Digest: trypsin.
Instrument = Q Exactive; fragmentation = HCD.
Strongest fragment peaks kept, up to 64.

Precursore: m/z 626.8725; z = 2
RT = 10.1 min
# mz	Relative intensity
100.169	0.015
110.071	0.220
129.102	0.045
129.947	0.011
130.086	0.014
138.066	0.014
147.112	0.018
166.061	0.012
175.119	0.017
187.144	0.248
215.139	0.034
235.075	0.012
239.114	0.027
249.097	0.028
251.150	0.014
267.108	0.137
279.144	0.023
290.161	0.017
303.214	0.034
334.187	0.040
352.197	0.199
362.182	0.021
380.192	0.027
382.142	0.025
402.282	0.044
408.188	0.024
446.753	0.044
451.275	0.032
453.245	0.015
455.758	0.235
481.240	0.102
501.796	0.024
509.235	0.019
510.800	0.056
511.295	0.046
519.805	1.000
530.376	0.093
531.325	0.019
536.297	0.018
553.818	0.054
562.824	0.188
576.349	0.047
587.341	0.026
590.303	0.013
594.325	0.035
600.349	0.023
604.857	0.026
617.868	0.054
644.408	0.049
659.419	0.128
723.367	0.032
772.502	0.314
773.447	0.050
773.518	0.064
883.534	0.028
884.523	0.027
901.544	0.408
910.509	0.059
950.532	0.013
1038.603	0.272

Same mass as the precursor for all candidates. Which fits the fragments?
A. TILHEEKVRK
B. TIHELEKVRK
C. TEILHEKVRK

B, i.e. TIHELEKVRK. b and y ions that find a matching peak: 14 for A, 18 for B and 11 for C.

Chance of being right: 0.99
Identified fragments: 110.071 [imm. H], 129.102 [y1-H2O+], 130.086 [y1-NH3+], 147.112 [y1+], 187.144 [a2+], 215.139 [b2+], 239.114 [HE-CO internal], 249.097 [HE-H2O internal], 251.150 [IH internal], 267.108 [HE internal], 303.214 [y2+], 334.187 [b3-H2O+], 352.197 [b3+], 362.182 [IHE-H2O internal], 380.192 [IHE internal], 402.282 [y3+], 451.275 [y7++], 453.245 [a4+], 481.240 [b4+], 509.235 [HELE internal], 510.800 [y8-H2O++], 511.295 [y8-NH3++], 519.805 [y8++], 530.376 [y4+], 553.818 [b9++], 576.349 [y9++], 594.325 [b5+], 617.868 [precursor-H2O++], 659.419 [y5+], 723.367 [b6+], 772.502 [y6+], 883.534 [y7-H2O+], 884.523 [y7-NH3+], 901.544 [y7+], 950.532 [b8+], 1038.603 [y8+]